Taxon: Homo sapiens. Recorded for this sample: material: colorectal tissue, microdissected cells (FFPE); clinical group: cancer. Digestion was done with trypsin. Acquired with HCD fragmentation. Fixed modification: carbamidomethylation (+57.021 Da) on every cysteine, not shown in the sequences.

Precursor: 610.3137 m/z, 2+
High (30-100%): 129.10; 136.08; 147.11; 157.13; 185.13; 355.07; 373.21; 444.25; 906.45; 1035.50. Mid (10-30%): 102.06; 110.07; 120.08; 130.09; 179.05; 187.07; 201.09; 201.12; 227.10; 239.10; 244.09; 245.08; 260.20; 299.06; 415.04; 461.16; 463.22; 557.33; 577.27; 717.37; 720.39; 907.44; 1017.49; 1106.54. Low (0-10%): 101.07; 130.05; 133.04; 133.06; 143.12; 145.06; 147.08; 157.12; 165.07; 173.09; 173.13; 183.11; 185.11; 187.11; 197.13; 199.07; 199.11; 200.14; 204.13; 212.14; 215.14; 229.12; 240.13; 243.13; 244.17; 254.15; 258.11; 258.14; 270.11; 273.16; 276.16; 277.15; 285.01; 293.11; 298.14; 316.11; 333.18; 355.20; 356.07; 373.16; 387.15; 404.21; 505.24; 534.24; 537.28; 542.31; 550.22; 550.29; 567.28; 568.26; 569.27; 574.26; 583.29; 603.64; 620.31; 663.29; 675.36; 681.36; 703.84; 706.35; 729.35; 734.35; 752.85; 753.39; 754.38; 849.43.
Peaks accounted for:
y1+: 147.11
y2+: 276.16
y3+: 373.21
y4+: 444.25
y5+: 557.33
y6+: 720.39
y7+: 849.43
y8+: 906.45
y9+: 1035.50
y10+: 1106.54
b2+: 185.13
y1-H2O+: 129.10
y1-NH3+: 130.09
y2-H2O+: 258.14
y3-H2O+: 355.20
y9-H2O+: 1017.49
a2+: 157.13
int(AQ(+0.98)-CO): 173.09
int(Q(+0.98)G): 187.07
int(PE-CO): 199.11
int(AQ(+0.98)): 201.09
int(PE): 227.10
int(AQ(+0.98)G): 258.11
int(YI): 277.15
int(EY): 293.11
int(APE): 298.14
int(Q(+0.98)GE): 316.11
int(GEYI): 463.22
E immonium: 102.06
Y immonium: 136.08
Sequence: LAQ(+0.98)GEYIAPEK
Probability correct: 99%
PTMs: deamidation on Q3
Monoisotopic mass: 1218.6132 Da
Precursor error: -0.3 ppm
Intensity explained: 60%
Precursor neutral mass: 1218.613 Da